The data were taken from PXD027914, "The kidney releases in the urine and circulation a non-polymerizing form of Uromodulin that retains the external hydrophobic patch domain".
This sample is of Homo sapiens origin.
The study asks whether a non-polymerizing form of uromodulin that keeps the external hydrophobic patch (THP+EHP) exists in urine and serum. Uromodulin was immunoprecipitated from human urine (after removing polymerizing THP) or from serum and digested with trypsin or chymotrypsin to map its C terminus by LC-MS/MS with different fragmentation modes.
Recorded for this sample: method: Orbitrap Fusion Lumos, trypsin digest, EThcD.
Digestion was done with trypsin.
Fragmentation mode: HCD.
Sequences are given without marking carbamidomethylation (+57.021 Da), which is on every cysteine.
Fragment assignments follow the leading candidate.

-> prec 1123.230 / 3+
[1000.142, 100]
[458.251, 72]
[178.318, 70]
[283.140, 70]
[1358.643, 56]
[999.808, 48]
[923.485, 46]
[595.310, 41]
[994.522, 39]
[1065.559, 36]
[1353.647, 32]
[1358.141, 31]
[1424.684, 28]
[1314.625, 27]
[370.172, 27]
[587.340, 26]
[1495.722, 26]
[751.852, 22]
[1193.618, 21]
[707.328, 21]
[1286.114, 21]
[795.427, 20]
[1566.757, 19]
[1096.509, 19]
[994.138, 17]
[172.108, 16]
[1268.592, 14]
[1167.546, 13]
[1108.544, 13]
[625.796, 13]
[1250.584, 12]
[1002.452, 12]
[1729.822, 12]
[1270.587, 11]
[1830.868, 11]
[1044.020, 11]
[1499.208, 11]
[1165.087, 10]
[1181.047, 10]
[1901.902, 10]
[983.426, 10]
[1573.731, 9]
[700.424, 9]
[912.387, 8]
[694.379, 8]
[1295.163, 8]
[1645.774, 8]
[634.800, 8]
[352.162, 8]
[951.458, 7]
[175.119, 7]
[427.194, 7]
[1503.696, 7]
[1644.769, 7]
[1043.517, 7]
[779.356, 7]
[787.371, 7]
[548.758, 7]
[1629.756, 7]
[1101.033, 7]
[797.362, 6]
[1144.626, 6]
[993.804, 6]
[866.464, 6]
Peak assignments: 587.34 [y5]; 700.42 [y6]; 1144.63 [y10]; 1108.54 [y19++]; 1165.09 [y20++]; 1295.16 [y22++]; 779.36 [b8]
Candidates:
1) YTGN(+0.98)ASALFILPDQDKMEEVEAMLLPETLK | weak, 50%
Observed mass: 3366.668 Da